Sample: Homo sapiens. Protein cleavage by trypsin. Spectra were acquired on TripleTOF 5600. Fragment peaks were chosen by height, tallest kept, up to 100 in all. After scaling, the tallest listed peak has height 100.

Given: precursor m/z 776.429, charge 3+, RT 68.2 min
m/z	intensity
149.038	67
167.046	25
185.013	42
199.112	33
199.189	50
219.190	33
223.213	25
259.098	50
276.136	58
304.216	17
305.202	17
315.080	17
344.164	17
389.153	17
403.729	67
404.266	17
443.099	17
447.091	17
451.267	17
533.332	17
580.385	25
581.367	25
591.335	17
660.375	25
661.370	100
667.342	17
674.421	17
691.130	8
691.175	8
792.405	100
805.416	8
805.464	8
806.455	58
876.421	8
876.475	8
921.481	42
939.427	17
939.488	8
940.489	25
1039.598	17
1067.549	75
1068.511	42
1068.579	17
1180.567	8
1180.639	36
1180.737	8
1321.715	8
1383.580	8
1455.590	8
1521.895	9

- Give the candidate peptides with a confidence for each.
  1. [+304.2054]-VEQMFQILLDPEEK[+304.2054] | near certain, 99%

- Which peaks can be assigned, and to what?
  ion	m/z
y4 2+	403.729
b2	533.332
b3	661.370
y4	806.455
y5	921.481
b5	939.488
b6	1067.549
b7	1180.639

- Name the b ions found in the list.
  b2, b3, b5, b6 and b7.